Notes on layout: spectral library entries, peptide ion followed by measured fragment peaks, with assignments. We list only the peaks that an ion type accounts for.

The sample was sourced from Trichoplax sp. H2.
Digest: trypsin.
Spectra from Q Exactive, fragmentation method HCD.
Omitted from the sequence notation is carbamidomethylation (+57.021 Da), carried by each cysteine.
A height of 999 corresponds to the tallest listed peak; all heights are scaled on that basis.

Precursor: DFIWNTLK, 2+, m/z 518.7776
```
84.081,113 immonium K-NH3
86.097,999 immonium L/I
120.081,548 immonium F
129.103,104 y1-H2O+
147.113,145 y1+
159.091,69 immonium W
235.108,937 a2+
263.102,239 b2+
475.288,122 y4+
661.365,408 y5+
774.450,196 y6+
```
Assignment confidence: 0.99

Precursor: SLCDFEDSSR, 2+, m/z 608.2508
```
86.097,218 immonium L/I
120.081,120 immonium F
133.043,398 immonium C(cam)
173.128,999 a2+
175.119,39 y1+
201.123,257 b2+
276.064,157 int CD
277.118,55 int FE
349.182,185 y3+
464.211,99 y4+
476.174,36 b4+
508.190,42 y8++
593.253,105 y5+
740.318,289 y6+
855.353,262 y7+
1015.369,200 y8+
```
Assignment confidence: 0.99

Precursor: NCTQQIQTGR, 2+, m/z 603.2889
```
86.097,425 immonium L/I
87.056,192 a1+
175.118,206 y1+
232.140,258 y2+
247.083,164 a2+
258.055,180 b2-NH3+
275.081,999 b2+
333.187,602 y3+
376.130,187 b3+
461.245,590 y4+
574.328,680 y5+
702.390,916 y6+
813.415,177 y7-NH3+
830.443,568 y7+
931.490,919 y8+
```
Assignment confidence: 0.99